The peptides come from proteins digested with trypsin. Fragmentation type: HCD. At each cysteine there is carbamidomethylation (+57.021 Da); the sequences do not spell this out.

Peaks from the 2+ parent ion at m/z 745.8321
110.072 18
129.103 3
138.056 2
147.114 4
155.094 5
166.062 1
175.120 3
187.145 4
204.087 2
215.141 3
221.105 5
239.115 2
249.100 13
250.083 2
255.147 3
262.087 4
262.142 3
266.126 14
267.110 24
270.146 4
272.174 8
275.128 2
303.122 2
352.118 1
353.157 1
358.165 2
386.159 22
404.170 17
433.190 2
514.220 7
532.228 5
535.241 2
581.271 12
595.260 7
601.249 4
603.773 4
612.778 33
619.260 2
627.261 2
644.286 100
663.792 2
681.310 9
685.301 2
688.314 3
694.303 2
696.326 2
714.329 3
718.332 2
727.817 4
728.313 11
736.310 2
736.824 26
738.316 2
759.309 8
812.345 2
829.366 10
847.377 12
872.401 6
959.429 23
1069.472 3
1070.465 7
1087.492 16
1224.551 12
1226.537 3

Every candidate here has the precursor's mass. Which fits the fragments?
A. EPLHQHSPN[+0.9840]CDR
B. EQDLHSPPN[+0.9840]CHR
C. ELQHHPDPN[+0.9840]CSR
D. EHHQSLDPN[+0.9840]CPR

D, i.e. EHHQSLDPN[+0.9840]CPR. Matching the b and y ions to the spectrum gives 3 for A, 2 for B, 4 for C and 15 for D.

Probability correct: 0.99
Marked peaks:
644.286: y5
612.778: y10++
736.824: prec-H2O++
267.110: b2
959.429: y8
386.159: b3-H2O
110.072: imm. H
404.170: b3
1087.492: y9
266.126: internal HQ
249.100: b2-H2O
847.377: b7
1224.551: y10
829.366: b7-H2O
681.310: y11++
759.309: y6
272.174: y2
1070.465: y9-NH3
514.220: b4-H2O
872.401: y7
532.228: b4
603.773: y10-H2O++
601.249: b5-H2O
714.329: b6-H2O
1069.472: y9-H2O
175.120: y1
255.147: y2-NH3
275.128: internal HH
239.115: a2
619.260: b5
627.261: y5-NH3
358.165: b6-NH3++
535.241: y9-H2O++
353.157: internal HQS